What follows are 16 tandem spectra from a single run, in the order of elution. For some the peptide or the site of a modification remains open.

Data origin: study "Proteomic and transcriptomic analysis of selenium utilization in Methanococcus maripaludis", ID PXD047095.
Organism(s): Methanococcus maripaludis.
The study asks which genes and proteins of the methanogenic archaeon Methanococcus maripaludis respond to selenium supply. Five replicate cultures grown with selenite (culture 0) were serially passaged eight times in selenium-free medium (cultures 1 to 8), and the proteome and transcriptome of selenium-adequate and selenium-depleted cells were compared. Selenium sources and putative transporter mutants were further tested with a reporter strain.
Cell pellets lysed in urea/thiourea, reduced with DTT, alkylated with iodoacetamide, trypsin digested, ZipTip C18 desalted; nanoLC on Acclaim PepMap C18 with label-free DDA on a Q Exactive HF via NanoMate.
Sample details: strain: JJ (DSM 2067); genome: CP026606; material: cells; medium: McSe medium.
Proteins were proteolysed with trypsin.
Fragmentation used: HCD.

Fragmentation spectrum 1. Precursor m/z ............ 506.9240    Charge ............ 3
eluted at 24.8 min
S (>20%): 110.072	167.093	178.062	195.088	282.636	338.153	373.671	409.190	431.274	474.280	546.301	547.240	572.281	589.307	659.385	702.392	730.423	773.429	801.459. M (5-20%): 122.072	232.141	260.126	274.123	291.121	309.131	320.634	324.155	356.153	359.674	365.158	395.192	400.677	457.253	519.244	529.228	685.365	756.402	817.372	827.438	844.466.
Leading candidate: GHNTHQAAIDAK[Carbamyl]GR, 90%
Elemental formula: C61H99N25O21; Residues whose order the peaks leave open: G1-H2, T4-H5, A11-K12, G13-R14
Peak identities: 110.072 (imm. H), 167.093 (a(2)), 195.088 (b(2)), 232.141 (y(2)), 274.123 (b(5)^2+), 291.121 (b(3)-18), 309.131 (b(3)), 338.153 (b(6)^2+), 365.158 (b(7)-17^2+), 373.671 (b(7)^2+), 400.677 (b(8)-17^2+), 409.190 (b(8)^2+), 457.253 (y(4)-17), 474.280 (y(4)), 519.244 (a(5)), 529.228 (b(5)-18), 547.240 (b(5)), 572.281 (y(5)-17), 589.307 (y(5)), 685.365 (y(6)-17), 702.392 (y(6)), 756.402 (y(7)-17), 773.429 (y(7)), 817.372 (b(8)), 827.438 (y(8)-17), 844.466 (y(8))

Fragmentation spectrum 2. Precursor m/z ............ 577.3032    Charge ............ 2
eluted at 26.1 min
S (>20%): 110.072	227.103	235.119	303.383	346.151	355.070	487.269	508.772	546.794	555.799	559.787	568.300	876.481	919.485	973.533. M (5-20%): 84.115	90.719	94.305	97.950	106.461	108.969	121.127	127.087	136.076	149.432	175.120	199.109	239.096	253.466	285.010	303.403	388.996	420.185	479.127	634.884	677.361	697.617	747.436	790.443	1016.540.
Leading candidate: HPEITEK[Carbamyl]TR, 85%
Elemental formula: C48H80N16O17; Protein's organism: Methanococcus maripaludis; Residues whose order the peaks leave open: T5-T8
Peak identities: 110.072 (imm. H), 175.120 (y(1)), 235.119 (b(2)), 346.151 (b(3)-18), 508.772 (y(8)^2+), 568.300 (p-18^2+), 677.361 (y(5)), 790.443 (y(6)), 919.485 (y(7)), 1016.540 (y(8))

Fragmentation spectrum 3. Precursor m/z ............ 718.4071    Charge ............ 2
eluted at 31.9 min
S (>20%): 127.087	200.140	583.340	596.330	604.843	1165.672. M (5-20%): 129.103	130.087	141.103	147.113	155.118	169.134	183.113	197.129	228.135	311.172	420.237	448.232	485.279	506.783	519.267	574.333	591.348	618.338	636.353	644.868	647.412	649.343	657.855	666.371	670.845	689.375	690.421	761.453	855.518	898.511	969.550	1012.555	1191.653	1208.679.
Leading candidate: NIPVNHAVATTK[Carbamyl]K, 70%
Peak identities: 129.103 (y(1)-18), 130.087 (y(1)-17), 147.113 (y(1)), 169.134 (PV-28 internal), 197.129 (PV internal), 200.140 (a(2)), 228.135 (b(2)), 311.172 (PVN internal), 448.232 (PVNH internal), 506.783 (y(9)^2+), 519.267 (PVNHA internal), 591.348 (y(5)), 596.330 (y(11)-17^2+), 604.843 (y(11)^2+), 618.338 (PVNHAV internal), 636.353 (b(12)-18^2+), 690.421 (y(6)), 761.453 (y(7)), 898.511 (y(8)), 1012.555 (y(9)), 1191.653 (y(11)-17), 1208.679 (y(11))

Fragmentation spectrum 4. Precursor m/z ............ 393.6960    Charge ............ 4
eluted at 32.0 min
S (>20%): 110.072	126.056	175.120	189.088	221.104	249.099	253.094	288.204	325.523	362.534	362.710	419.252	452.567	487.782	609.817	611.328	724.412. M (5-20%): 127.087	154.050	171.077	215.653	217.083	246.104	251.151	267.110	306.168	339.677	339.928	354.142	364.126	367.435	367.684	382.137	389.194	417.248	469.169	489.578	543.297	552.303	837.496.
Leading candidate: SEHDEHLIH[Carbamidomethyl]EIR, 90%
Elemental formula: C66H102N22O23; Residues whose order the peaks leave open: S1-E2
Peak identities: 110.072 (imm. H), 175.120 (y(1)), 189.088 (a(2)), 217.083 (b(2)), 249.099 (EH-18 internal), 251.151 (HL internal), 253.094 (HD internal), 267.110 (EH internal), 288.204 (y(2)), 306.168 (y(4)^2+), 325.523 (y(7)^3+), 339.677 (y(10)^4+), 339.928 (y(10)^4+ M+1), 354.142 (b(3)), 362.710 (y(5)^2+), 364.126 (EHD-18 internal), 382.137 (EHD internal), 389.194 (p-18^4+), 417.248 (y(3)), 419.252 (y(6)^2+), 452.567 (y(10)^3+), 469.169 (b(4)), 487.782 (y(7)^2+), 543.297 (y(8)-18^2+), 552.303 (y(8)^2+), 609.817 (y(9)^2+), 611.328 (y(4)), 724.412 (y(5)), 837.496 (y(6))

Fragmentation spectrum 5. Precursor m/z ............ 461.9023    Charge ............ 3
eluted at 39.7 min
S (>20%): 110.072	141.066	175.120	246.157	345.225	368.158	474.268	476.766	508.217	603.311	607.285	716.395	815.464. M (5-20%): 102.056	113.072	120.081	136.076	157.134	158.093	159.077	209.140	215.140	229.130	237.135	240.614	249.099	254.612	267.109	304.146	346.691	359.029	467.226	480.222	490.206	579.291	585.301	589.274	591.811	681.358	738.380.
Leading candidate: [Carbamyl]-GTTEHVIEEVAR, 85%
Elemental formula: C57H94N18O22; Residues whose order the peaks leave open: G1-T2, T3-E4
Peak identities: 102.056 (imm. E), 110.072 (imm. H), 158.093 (y(1)-17), 175.120 (y(1)), 209.140 (HV-28 internal), 229.130 (y(2)-17), 237.135 (HV internal), 246.157 (y(2)), 249.099 (EH-18 internal), 267.109 (EH internal), 345.225 (y(3)), 368.158 (TEH internal), 467.226 (TEHV internal), 474.268 (y(4)), 476.766 (y(8)^2+), 585.301 (y(5)-18), 591.811 (y(10)^2+), 603.311 (y(5)), 716.395 (y(6)), 815.464 (y(7))

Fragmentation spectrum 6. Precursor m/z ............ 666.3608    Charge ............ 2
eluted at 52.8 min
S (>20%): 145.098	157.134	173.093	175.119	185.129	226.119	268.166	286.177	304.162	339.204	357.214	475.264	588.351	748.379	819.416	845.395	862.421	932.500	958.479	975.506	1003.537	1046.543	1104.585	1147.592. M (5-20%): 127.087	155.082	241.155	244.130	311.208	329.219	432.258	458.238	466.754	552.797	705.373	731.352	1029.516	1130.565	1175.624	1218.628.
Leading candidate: IATALNC[Carbamidomethyl]LK[Carbamyl]ER, 90%
Elemental formula: C55H98N18O18S; Residues whose order the peaks leave open: none
Peak identities: 145.098 (AT-28 internal), 155.082 (AT-18 internal), 157.134 (a(2)), 173.093 (AT internal), 175.119 (y(1)), 185.129 (b(2)), 226.119 (ATA-18 internal), 244.130 (ATA internal), 268.166 (b(3)-18), 286.177 (b(3)), 304.162 (y(2)), 329.219 (a(4)), 339.204 (b(4)-18), 357.214 (b(4)), 458.238 (y(3)-17), 475.264 (y(3)), 588.351 (y(4)), 731.352 (y(5)-17), 748.379 (y(5)), 845.395 (y(6)-17), 862.421 (y(6)), 958.479 (y(7)-17), 975.506 (y(7)), 1029.516 (y(8)-17), 1046.543 (y(8)), 1130.565 (y(9)-17), 1147.592 (y(9)), 1218.628 (y(10))

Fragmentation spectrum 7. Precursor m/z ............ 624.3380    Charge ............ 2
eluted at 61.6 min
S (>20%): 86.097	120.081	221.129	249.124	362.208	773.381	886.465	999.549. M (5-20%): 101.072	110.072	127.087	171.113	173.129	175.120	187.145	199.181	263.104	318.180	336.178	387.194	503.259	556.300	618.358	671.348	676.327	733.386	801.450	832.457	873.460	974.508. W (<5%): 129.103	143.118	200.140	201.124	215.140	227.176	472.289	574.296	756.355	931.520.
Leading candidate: TFILPTQEE[Methyl]R, 80%; or TFILPTQE[Methyl]ER, 10%
Protein's organism: Methanococcus maripaludis
Peak identities, taking the likeliest candidate: 86.097 (imm. L/I), 101.072 (imm. Q), 120.081 (imm. F), 175.120 (y(1)), 199.181 (IL-28 internal), 221.129 (a(2)), 227.176 (IL internal), 249.124 (b(2)), 318.180 (y(2)), 362.208 (b(3)), 387.194 (y(6)^2+), 676.327 (y(5)), 756.355 (y(6)-17), 773.381 (y(6)), 801.450 (b(7)), 886.465 (y(7)), 999.549 (y(8))

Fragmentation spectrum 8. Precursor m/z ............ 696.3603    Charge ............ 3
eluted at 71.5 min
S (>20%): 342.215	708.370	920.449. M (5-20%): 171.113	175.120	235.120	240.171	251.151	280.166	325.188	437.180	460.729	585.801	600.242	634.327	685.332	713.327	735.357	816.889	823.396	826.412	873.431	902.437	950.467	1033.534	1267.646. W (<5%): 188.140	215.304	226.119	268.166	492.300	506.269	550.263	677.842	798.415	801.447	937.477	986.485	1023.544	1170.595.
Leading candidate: VAK[Carbamyl]LYDSPHLPDSEAVFR, 90%
Elemental formula: C94H143N25O29; Protein's organism: Methanococcus maripaludis; Residues whose order the peaks leave open: V1-A2, S13-F17
Peak identities: 171.113 (b(2)), 175.120 (y(1)), 235.120 (PH internal), 251.151 (HL internal), 325.188 (b(3)-17), 342.215 (b(3)), 437.180 (DSPH internal), 460.729 (y(8)^2+), 585.801 (y(10)^2+), 634.327 (y(11)^2+), 677.842 (y(12)^2+), 708.370 (y(6)), 735.357 (y(13)^2+), 816.889 (y(14)^2+), 823.396 (y(7)), 873.431 (y(15)^2+), 902.437 (y(8)-18), 920.449 (y(8)), 950.467 (y(16)-17^2+), 1033.534 (y(9)), 1170.595 (y(10)), 1267.646 (y(11))

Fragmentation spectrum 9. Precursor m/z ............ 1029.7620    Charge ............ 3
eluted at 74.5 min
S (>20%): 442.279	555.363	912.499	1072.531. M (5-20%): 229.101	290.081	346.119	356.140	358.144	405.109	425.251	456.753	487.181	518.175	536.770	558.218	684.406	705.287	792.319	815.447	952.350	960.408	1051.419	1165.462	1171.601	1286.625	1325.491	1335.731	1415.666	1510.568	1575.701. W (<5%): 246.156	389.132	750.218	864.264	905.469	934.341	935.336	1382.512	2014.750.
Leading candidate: MSHMAFSC[Carbamidomethyl]VNC[Carbamidomethyl]GQC[Carbamidomethyl]EDVC[Carbamidomethyl]PMEIPVAR as its M+2 isotope, 99%
Elemental formula: C124H197N37O41S7; Protein's organism: Methanococcus maripaludis; Residues whose order the peaks leave open: M1-H3, P23-V24, A25-R26
Peak identities: 229.101 (PM internal), 246.156 (y(2)), 290.081 (C[Carbamidomethyl]E internal), 346.119 (C[Carbamidomethyl]GQ internal), 356.140 (b(3)), 358.144 (PME internal), 389.132 (C[Carbamidomethyl]PM internal), 405.109 (C[Carbamidomethyl]ED internal), 425.251 (y(4)-17), 442.279 (y(4)), 456.753 (y(8)^2+), 487.181 (b(4)), 518.175 (C[Carbamidomethyl]PME internal), 536.770 (y(9)^2+), 555.363 (y(5)), 558.218 (b(5)), 684.406 (y(6)), 705.287 (b(6)), 792.319 (b(7)), 815.447 (y(7)), 912.499 (y(8)), 934.341 (b(8)-18), 935.336 (b(8)-18 M+1), 952.350 (b(8)), 1051.419 (b(9)), 1072.531 (y(9)), 1165.462 (b(10)), 1171.601 (y(10)), 1286.625 (y(11)), 1325.491 (b(11)), 1382.512 (b(12)), 1415.666 (y(12)), 1510.568 (b(13)), 1575.701 (y(13))

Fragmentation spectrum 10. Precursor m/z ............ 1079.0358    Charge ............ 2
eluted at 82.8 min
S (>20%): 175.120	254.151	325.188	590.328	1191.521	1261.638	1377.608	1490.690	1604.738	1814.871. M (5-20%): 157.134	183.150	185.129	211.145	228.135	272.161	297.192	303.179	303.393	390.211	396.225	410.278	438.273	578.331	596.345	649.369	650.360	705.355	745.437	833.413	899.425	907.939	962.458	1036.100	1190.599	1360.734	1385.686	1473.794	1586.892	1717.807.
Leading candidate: ALSAPINIWNDQ[Deamidated]QDSLSQR, 95%
Elemental formula: C92H145N27O33; Residues whose order the peaks leave open: A1-L2, N10-D11, S15-L16
Peak identities: 157.134 (a(2)), 175.120 (y(1)), 183.150 (PI-28 internal), 185.129 (b(2)), 211.145 (PI internal), 228.135 (IN internal), 254.151 (b(3)-18), 272.161 (b(3)), 303.179 (y(2)), 325.188 (b(4)-18), 390.211 (y(3)), 396.225 (APIN internal), 438.273 (PINI internal), 590.328 (y(5)), 649.369 (b(7)-18), 705.355 (y(6)), 833.413 (y(7)), 899.425 (y(15)-17^2+), 907.939 (y(15)^2+), 962.458 (y(8)), 1191.521 (y(10)), 1377.608 (y(11)), 1490.690 (y(12)), 1604.738 (y(13)), 1717.807 (y(14)), 1814.871 (y(15))

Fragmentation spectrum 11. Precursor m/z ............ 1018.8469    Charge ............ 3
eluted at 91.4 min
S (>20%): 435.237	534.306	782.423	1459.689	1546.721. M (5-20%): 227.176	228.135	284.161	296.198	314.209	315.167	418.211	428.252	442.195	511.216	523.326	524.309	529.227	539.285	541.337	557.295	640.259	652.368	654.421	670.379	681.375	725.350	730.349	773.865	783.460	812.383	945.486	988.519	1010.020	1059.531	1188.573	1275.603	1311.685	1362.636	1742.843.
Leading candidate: IISLNIEPSEQSPVSPSSENYTFVPYR as its M+1 isotope, 99%
Elemental formula: C137H209N33O46; Protein's organism: Methanococcus maripaludis; Residues whose order the peaks leave open: L4-N5, P8-S12, P13-V14, P25-R27
Peak identities: 227.176 (b(2)), 228.135 (LN internal), 284.161 (SPV internal), 296.198 (b(3)-18), 314.209 (b(3)), 315.167 (SLN internal), 418.211 (y(3)-17), 428.252 (ISLN internal), 435.237 (y(3)), 442.195 (PSEQ internal), 523.326 (b(5)-18), 524.309 (b(5)-17), 529.227 (PSEQS internal), 534.306 (y(4)), 541.337 (b(5)), 654.421 (b(6)), 681.375 (y(5)), 730.349 (y(12)^2+), 773.865 (y(13)^2+), 782.423 (y(6)), 783.460 (b(7)), 945.486 (y(7)), 1059.531 (y(8)), 1188.573 (y(9)), 1275.603 (y(10)), 1311.685 (b(12)), 1362.636 (y(11)), 1459.689 (y(12)), 1546.721 (y(13)), 1742.843 (y(15))

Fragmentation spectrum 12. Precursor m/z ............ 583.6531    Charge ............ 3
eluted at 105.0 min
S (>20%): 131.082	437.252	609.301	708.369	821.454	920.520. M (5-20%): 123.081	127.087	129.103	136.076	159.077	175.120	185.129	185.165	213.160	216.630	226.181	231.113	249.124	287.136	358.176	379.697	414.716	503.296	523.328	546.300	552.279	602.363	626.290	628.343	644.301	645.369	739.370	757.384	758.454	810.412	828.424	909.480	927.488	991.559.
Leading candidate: SAGGTAQALAVLVGDYVR as its M+1 isotope, 99%
Elemental formula: C76H126N22O25; Protein's organism: Methanococcus maripaludis; Residues whose order the peaks leave open: S1-A2, G3-A8, Y16-V17
Peak identities: 131.082 (a(2)), 136.076 (imm. Y), 159.077 (b(2)), 175.120 (y(1)), 185.129 (AL internal), 185.165 (VL-28 internal), 213.160 (VL internal), 287.136 (AGGT internal), 358.176 (GTAQ internal), 437.252 (y(3)), 552.279 (y(4)), 609.301 (y(5)), 626.290 (b(8)-18), 644.301 (b(8)), 708.369 (y(6)), 739.370 (b(9)-18), 757.384 (b(9)), 810.412 (b(10)-18), 821.454 (y(7)), 828.424 (b(10)), 909.480 (b(11)-18), 920.520 (y(8)), 927.488 (b(11)), 991.559 (y(9))

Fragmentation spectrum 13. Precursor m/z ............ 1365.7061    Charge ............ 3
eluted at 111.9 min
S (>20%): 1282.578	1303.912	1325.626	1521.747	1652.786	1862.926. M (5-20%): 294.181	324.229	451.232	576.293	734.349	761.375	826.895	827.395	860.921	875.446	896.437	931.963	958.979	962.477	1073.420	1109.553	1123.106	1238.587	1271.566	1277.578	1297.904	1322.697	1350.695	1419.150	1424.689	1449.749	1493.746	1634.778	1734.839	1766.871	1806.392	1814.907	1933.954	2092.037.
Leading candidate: IIPVP[Oxidation]GKDVGDYVEYGGLLGTAPIMPVSEFSSEELIER as its M+2 isotope, 90%
Elemental formula: C185H290N42O60S; Protein's organism: Methanococcus maripaludis; Residues whose order the peaks leave open: I1-P3, V4-D11, Y12-L19, G20-T21, P23-I24, S32-R38
Peak identities: 324.229 (b(3)), 761.375 (y(13)^2+), 826.895 (y(14)^2+), 827.395 (y(14)^2+ M+1), 875.446 (y(7)), 931.963 (y(16)^2+), 958.979 (y(17)-17^2+), 962.477 (y(8)), 1109.553 (y(9)), 1238.587 (y(10)), 1325.626 (y(11)), 1424.689 (y(12)), 1493.746 (y(27)^2+), 1521.747 (y(13)), 1634.778 (y(14)-18), 1652.786 (y(14)), 1862.926 (y(16)), 1933.954 (y(17)), 2092.037 (y(19))

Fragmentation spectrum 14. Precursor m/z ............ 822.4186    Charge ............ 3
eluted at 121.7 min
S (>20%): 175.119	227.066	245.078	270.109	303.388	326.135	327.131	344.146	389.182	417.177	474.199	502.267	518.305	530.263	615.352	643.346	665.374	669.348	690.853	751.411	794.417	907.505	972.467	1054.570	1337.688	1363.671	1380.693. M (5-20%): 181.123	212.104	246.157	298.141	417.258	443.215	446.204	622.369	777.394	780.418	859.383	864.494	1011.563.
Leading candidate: EDVVPGDFLIPNDFLEFTK[Carbamyl]AR, 90%
Elemental formula: C113H169N27O35; Residues whose order the peaks leave open: E1-D2, P5-F8, P11-D13
Peak identities: 175.119 (y(1)), 212.104 (PN internal), 227.066 (b(2)-18), 245.078 (b(2)), 246.157 (y(2)), 270.109 (PGD internal), 326.135 (b(3)-18), 327.131 (PND internal), 344.146 (b(3)), 417.177 (PGDF internal), 417.258 (y(3)), 443.215 (b(4)), 474.199 (PNDF internal), 518.305 (y(4)), 530.263 (PGDFL internal), 643.346 (PGDFLI internal), 665.374 (y(5)), 690.853 (y(11)^2+), 777.394 (y(6)-17), 794.417 (y(6)), 859.383 (b(8)), 907.505 (y(7)), 972.467 (b(9)), 1054.570 (y(8)), 1363.671 (y(11)-17), 1380.693 (y(11))

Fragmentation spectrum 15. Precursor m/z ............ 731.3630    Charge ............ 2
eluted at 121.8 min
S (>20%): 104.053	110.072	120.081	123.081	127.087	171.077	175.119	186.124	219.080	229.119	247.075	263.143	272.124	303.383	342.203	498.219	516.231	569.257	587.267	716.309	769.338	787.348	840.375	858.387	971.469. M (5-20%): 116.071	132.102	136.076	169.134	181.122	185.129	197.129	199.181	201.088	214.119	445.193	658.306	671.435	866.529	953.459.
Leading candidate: AATEE[Methyl]AAEALIDML, 45%; or AATE[Methyl]EAAEALIDML, 45%
Peak identities, taking the likeliest candidate: 104.053 (imm. M), 132.102 (y(1)), 185.129 (AL internal), 201.088 (AE internal), 219.080 (DM-28 internal), 229.119 (ID internal), 247.075 (DM internal), 263.143 (y(2)), 272.124 (AAE internal), 342.203 (LID internal), 445.193 (ATEE[Methyl] internal), 498.219 (b(5)-18), 516.231 (b(5)), 569.257 (b(6)-18), 587.267 (b(6)), 658.306 (b(7)), 769.338 (b(8)-18), 787.348 (b(8)), 840.375 (b(9)-18), 858.387 (b(9)), 953.459 (b(10)-18), 971.469 (b(10))

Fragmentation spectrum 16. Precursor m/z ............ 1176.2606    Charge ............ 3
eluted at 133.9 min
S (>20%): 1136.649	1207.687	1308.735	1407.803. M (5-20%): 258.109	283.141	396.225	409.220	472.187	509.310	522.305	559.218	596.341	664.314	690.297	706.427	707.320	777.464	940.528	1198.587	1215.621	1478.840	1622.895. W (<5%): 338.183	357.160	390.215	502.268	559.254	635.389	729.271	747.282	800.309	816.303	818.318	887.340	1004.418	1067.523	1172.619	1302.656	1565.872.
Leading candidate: GEAFK[Carbamyl]MPANLISPVC[Carbamidomethyl]DMGSAVTAPVYAAILAYR, 90%
Elemental formula: C157H248N40O46S3; Protein's organism: Methanococcus maripaludis; Residues whose order the peaks leave open: G1-A3, F4-M6, P7-I11, P13-M17, P24-V25, Y32-R33
Peak identities: 258.109 (b(3)), 283.141 (PAN internal), 338.183 (y(2)), 357.160 (PVC[Carbamidomethyl] internal), 390.215 (AFK[Carbamyl] internal), 396.225 (PANL internal), 409.220 (y(3)), 472.187 (PVC[Carbamidomethyl]D internal), 502.268 (PVYAA internal), 509.310 (PANLI internal), 522.305 (y(4)), 559.254 (b(5)-17), 596.341 (PANLIS internal), 635.389 (y(5)), 690.297 (b(6)-17), 706.427 (y(6)), 707.320 (b(6)), 777.464 (y(7)), 940.528 (y(8)), 1136.649 (y(10)), 1198.587 (b(11)-17), 1207.687 (y(11)), 1215.621 (b(11)), 1302.656 (b(12)), 1308.735 (y(12)), 1407.803 (y(13)), 1478.840 (y(14)), 1565.872 (y(15)), 1622.895 (y(16))